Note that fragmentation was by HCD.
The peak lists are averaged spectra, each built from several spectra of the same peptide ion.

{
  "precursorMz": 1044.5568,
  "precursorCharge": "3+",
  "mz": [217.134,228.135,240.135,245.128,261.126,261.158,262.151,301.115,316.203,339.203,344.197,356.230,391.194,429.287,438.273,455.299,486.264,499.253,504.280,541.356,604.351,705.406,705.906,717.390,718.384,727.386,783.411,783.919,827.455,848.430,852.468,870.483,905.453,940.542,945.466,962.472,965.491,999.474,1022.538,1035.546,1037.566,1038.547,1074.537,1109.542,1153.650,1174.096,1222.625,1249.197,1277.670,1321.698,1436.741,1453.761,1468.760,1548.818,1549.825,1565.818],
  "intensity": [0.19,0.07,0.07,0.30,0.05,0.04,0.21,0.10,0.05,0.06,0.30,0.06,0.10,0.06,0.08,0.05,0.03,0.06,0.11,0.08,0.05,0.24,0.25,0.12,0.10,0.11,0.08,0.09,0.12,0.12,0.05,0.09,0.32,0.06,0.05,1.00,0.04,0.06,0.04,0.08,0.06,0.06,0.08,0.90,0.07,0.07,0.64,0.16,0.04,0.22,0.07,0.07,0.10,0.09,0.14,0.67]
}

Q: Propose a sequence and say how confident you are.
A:
- QKVVSIGDINVANDLPFVLFGGMNVLESR: 0.99

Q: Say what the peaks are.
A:
- 262.151: y_2
- 391.194: y_3
- 504.280: y_4
- 717.390: y_6
- 848.430: y_7
- 905.453: y_8
- 962.472: y_9
- 1109.542: y_10
- 1222.625: y_11
- 1321.698: y_12
- 1468.760: y_13
- 1565.818: y_14
- 783.411: y_14(2+)
- 356.230: b_3
- 455.299: b_4
- 827.455: b_8
- 940.542: b_9
- 1153.650: b_11
- 1453.761: b_14
- 727.386: b_14(2+)
- 486.264: y_4-H2O
- 240.135: b_2-NH3
- 339.203: b_3-NH3
- 438.273: b_4-NH3
- 1037.566: b_10-NH3
- 1436.741: b_14-NH3
- 718.384: b_14-H2O(2+)
- 1549.825: b_15-NH3
- 1038.547: precursor-H2O(3+)
- 217.134: internal PF-CO
- 228.135: internal IN
- 245.128: internal PF
- 261.158: internal LF
- 301.115: internal AND
- 344.197: internal PFV
- 604.351: internal PFVLF
- 783.919: y_14(2+) isotope

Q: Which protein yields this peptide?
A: 2-dehydro-3-deoxyphosphooctonate aldolase (kdsA, P0A715), residues 3 to 31.